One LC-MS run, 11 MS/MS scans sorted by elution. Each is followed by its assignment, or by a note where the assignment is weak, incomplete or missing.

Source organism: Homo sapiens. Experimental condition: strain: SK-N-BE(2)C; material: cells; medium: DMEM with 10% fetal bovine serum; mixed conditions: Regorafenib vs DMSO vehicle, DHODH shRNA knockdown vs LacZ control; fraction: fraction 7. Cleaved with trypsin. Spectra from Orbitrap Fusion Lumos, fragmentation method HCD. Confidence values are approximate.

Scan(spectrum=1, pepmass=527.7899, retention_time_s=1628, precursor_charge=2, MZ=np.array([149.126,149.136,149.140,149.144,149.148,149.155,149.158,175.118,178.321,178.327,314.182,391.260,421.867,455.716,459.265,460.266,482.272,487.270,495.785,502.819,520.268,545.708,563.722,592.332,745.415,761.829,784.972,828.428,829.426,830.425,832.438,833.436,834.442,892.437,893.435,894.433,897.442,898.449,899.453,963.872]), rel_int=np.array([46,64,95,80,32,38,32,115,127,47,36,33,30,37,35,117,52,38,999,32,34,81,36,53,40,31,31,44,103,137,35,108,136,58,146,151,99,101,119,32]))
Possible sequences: no reliable match

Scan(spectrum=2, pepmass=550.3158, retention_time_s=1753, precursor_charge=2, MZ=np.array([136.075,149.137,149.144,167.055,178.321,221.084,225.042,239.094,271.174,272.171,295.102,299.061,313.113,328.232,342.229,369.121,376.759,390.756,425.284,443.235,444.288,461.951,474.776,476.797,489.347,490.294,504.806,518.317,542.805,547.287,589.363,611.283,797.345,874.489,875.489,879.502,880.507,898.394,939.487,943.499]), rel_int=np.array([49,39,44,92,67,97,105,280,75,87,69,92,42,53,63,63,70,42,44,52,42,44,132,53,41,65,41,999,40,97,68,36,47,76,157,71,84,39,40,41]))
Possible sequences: no confident match

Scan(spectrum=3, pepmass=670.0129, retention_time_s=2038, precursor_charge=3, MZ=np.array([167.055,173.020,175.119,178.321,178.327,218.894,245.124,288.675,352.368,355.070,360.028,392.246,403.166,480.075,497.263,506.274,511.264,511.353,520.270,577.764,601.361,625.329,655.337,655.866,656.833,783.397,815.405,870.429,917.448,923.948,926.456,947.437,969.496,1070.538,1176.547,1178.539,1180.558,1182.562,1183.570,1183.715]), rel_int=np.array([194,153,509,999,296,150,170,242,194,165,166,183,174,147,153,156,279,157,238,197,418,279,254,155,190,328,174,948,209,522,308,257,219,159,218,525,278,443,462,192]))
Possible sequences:
1) [TMTpro]-RDSSTSTVSSAYTVSR (very strong)
Marked peaks:
175.119  y1
245.124  y2-NH3
288.675  b2++
511.264  b7-H2O++
520.270  b7++
625.329  y5
656.833  b10++
783.397  y7
815.405  b13-H2O++
870.429  y8
969.496  y9
1070.538  y10

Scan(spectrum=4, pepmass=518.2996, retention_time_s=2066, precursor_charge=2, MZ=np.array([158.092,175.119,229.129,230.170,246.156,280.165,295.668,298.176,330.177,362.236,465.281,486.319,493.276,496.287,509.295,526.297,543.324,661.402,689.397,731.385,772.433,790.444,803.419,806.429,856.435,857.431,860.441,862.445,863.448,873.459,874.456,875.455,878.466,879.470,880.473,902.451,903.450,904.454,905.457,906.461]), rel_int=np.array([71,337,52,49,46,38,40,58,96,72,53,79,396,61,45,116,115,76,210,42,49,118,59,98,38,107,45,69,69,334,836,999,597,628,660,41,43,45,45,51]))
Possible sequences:
1) [TMTpro]-GMPVTAR (very strong)
Marked peaks:
158.092  y1-NH3
175.119  y1
229.129  y2-NH3
246.156  y2
280.165  internal PVT-H2O
298.176  internal PVT
330.177  y3-NH3
362.236  b1
465.281  a2
493.276  b2
509.295  p-H2O++
526.297  y5-NH3
543.324  y5
661.402  a4
689.397  b4
772.433  b5-H2O
790.444  b5

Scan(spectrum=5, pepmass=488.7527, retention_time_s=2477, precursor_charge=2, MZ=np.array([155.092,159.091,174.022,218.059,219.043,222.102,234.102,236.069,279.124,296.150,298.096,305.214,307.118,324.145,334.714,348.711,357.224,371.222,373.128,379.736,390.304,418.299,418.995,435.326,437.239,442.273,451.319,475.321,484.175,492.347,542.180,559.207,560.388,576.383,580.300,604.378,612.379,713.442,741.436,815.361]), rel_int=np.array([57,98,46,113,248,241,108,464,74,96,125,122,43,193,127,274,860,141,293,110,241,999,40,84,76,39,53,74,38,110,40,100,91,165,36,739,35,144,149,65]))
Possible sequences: unknown

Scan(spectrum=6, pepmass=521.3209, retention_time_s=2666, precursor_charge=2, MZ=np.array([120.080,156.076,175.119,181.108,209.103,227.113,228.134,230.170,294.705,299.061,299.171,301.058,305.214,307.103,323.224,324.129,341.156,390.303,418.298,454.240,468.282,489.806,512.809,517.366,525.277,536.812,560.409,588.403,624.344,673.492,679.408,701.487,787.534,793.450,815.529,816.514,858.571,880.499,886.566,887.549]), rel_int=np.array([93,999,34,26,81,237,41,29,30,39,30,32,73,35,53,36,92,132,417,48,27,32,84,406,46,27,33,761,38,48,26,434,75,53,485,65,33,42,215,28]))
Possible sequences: unidentified

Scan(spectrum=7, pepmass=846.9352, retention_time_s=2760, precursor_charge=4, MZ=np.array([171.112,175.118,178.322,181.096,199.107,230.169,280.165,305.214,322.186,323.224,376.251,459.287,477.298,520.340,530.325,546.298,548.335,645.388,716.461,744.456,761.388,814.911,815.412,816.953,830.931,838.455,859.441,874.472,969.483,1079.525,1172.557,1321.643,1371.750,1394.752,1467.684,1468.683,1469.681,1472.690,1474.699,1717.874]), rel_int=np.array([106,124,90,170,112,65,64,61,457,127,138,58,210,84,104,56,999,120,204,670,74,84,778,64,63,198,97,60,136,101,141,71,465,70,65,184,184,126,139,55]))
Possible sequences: no reliable match

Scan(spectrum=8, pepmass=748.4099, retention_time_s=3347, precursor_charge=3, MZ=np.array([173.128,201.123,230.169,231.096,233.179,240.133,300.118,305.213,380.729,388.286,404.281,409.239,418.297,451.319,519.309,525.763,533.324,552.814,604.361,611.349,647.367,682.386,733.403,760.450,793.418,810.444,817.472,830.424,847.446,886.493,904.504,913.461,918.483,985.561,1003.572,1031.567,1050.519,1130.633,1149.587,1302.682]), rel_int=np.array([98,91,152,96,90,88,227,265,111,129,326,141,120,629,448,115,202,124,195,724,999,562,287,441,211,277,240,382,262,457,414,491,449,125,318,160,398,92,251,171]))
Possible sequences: no peptide assigned

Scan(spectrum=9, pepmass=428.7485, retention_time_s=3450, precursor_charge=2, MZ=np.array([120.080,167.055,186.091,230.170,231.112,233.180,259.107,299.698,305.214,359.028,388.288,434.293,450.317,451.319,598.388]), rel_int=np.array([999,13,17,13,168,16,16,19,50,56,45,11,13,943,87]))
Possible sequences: no confident match

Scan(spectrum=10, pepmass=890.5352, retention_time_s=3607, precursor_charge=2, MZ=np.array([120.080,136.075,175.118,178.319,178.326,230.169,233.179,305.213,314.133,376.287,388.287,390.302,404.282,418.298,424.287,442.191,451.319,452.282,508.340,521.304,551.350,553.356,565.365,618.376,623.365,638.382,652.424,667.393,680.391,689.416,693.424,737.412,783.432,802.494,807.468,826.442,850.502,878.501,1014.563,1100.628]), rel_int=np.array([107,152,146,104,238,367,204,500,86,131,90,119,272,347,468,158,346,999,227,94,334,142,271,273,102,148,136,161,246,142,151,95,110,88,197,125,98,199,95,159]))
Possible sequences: not identified

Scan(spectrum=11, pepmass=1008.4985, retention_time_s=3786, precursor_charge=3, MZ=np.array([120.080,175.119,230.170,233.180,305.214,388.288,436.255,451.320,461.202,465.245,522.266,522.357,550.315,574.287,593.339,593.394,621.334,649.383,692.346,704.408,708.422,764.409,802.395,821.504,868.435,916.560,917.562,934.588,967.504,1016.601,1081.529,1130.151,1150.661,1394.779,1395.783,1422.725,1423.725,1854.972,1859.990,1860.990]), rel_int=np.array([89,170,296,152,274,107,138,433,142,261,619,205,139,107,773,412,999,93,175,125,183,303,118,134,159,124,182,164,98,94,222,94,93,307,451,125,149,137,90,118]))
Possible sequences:
1) [TMTpro]-MPPFTHSPVDGYILELDDGAGGQFR (weak)
Marked peaks:
120.080  immonium F
175.119  y1
305.214  cleaved tag
436.255  b1
692.346  y7
1859.990  b14
1860.990  b14 isotope